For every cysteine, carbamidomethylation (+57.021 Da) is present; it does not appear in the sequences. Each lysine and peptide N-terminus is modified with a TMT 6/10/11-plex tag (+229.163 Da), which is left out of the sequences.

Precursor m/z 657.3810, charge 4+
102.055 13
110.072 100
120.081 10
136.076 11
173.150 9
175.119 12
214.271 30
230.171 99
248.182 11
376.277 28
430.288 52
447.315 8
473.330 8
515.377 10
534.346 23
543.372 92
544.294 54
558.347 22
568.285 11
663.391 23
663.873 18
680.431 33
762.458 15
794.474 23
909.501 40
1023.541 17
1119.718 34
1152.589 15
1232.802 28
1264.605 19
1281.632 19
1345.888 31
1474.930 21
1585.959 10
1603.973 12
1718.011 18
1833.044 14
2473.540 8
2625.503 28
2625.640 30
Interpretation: TVIHNDNEELIKVEGTK [99%]
Calculated monoisotopic mass: 2625.4946 Da; Precursor error: +0.1 ppm; Bonds covered: 14 of 16
Fragment assignments: 102.06 -> immonium E, 110.07 -> immonium H, 230.17 -> cleaved tag, 376.28 -> y1, 430.29 -> b2, 515.38 -> a3, 534.35 -> y3, 543.37 -> b3, 568.29 -> b8-NH3²⁺, 663.39 -> y4, 680.43 -> b4, 762.46 -> y5, 794.47 -> b5, 909.50 -> b6, 1023.54 -> b7, 1119.72 -> y6, 1152.59 -> b8, 1232.80 -> y7, 1264.61 -> b9-NH3, 1281.63 -> b9, 1345.89 -> y8, 1474.93 -> y9, 1585.96 -> y10-H2O, 1603.97 -> y10, 1718.01 -> y11, 1833.04 -> y12

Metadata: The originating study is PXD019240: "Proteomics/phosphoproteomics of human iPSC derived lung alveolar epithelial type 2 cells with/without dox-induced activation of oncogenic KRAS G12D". The sample was prepared from Homo sapiens. Sample details: strain: iPSC line with NKX2-1 GFP and SFTPC tdTomato reporters; material: iPSC-derived alveolar epithelial type 2 cells; genotype: doxycycline-inducible KRAS G12D in AAVS1; extract: whole proteome; tmt mix: doxycycline vs vehicle. The sample was digested using trypsin. Data were collected on Q Exactive HF-X. The peak lists were processed by MaxQuant, which moves fragments of known charge to their 1+ m/z.